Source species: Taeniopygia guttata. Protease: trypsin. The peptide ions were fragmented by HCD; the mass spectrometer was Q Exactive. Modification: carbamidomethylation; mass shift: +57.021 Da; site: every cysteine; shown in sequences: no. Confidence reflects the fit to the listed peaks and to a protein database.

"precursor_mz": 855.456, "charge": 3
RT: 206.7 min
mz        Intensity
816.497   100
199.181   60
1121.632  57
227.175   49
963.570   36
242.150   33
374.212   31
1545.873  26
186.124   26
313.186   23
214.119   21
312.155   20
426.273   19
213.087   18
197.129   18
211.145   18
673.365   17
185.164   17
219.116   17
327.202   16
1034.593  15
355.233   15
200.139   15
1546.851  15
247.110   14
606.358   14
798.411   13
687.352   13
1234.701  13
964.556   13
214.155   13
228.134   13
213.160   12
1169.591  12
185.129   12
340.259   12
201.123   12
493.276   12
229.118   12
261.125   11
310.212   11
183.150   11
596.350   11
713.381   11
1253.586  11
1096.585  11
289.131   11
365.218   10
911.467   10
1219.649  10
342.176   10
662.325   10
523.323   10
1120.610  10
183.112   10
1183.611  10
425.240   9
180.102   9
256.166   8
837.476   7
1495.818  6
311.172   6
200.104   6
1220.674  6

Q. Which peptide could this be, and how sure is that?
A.
  ILM[+15.9949]VEECKPDVLSAFPLLQAFK	0.99

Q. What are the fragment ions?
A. 183.112 = y3²⁺, 183.150 = internal-PL-CO, 185.164 = internal-VL-CO, 199.181 = a2, 200.104 = internal-QA, 201.123 = internal-LS, 211.145 = internal-PL, 213.087 = internal-PD, 213.160 = internal-VL, 214.155 = internal-LQ-CO, 219.116 = internal-M[+15.9949]V-CO, 227.175 = b2, 229.118 = internal-VE, 242.150 = internal-LQ, 247.110 = internal-M[+15.9949]V, 261.125 = internal-LM[+15.9949], 289.131 = internal-CK, 310.212 = b3-CH4SO, 312.155 = internal-PDV, 313.186 = internal-LQA, 355.233 = internal-LLQ, 365.218 = y3, 374.212 = b3, 425.240 = internal-PDVL, 426.273 = internal-LLQA, 493.276 = y4, 523.323 = internal-PLLQA, 606.358 = y5, 816.497 = y7, 837.476 = y15²⁺, 963.570 = y8, 1034.593 = y9, 1121.632 = y10, 1169.591 = y20²⁺, 1234.701 = y11, 1545.873 = y14

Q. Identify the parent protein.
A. Glutathione S-transferase (LOC100219265, H0ZRM4), residues 164 to 185; the same sequence is also encoded elsewhere (other genes: 1).

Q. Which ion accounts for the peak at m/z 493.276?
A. Identity of m/z 493.276: y4 - the last 4 residues (QAFK), charge 1+.

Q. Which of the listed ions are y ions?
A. y3, y4, y5, y7, y8, y9, y10, y11, y14, y15 and y20.